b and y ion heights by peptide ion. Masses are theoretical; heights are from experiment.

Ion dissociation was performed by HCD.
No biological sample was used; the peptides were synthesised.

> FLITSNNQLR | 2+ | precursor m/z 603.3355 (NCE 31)
175.119 52 y1
261.160 529 b2
288.203 58 y2
374.244 33 b3
416.262 22 y3
416.717 15 y7++
473.259 26 y8++
475.292 18 b4
530.305 46 y4
644.347 121 y5
731.379 389 y6
832.427 999 y7
945.511 754 y8
1058.595 41 y9

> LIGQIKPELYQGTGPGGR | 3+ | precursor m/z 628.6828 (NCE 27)
193.611 30 y4++
222.122 22 y5++
227.175 181 b2
365.186 33 y8++
386.215 83 y4
412.255 51 b4
443.236 173 y5
446.717 34 y9++
496.811 30 b9++
525.340 28 b5
544.284 91 y6
578.342 28 b10++
601.305 546 y7
616.307 46 y12++
680.354 155 y13++
729.364 237 y8
736.896 116 y14++
800.926 30 y15++
829.436 999 y16++
879.530 39 b8
885.979 68 y17++
892.427 55 y9
992.614 161 b9
1155.677 92 b10
1231.607 195 y12

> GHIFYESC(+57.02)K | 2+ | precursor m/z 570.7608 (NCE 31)
147.113 220 y1
195.088 999 b2
307.143 127 y2
308.172 319 b3
394.175 192 y3
455.240 51 b4
523.218 85 y4
542.250 85 y8++
618.303 30 b5
686.281 159 y5
747.346 58 b6
833.350 434 y6
946.434 351 y7

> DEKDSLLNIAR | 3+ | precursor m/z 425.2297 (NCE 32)
175.119 208 y1
180.124 11 y3++
237.145 2 y4++
245.077 42 b2
246.156 306 y2
288.119 8 b5++
293.687 10 y5++
359.240 279 y3
373.172 35 b3
473.283 999 y4
488.199 116 b4
515.306 11 y9++
575.231 181 b5
586.367 219 y5
688.315 241 b6
699.451 2 y6
786.483 2 y7
801.399 24 b7
901.510 8 y8
915.442 8 b8

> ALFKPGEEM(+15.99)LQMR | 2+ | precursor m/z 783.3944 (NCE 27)
175.119 13 y1
185.128 103 b2
332.197 123 b3
460.292 48 b4
553.752 75 y9++
557.345 27 b5
617.800 218 y10++
691.334 138 y11++
694.337 14 y5
743.409 12 b7
747.876 10 y12++
823.380 26 y6
952.423 10 y7
1009.444 40 y8
1106.497 999 y9
1234.592 29 y10

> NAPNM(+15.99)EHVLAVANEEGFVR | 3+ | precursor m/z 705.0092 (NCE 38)
175.119 375 y1
186.087 440 b2
274.187 83 y2
283.140 35 b3
405.664 28 b7++
421.256 115 y3
478.277 629 y4
511.740 24 b9++
544.218 33 b5
607.320 617 y5
632.311 94 b12++
720.883 25 y13++
736.362 328 y6
810.320 32 b7
850.405 719 y7
921.442 999 y8
964.470 76 y17++
1020.511 559 y9
1091.548 675 y10
1192.578 26 b11
1204.632 820 y11
1303.700 323 y12
1440.759 114 y13
1569.802 30 y14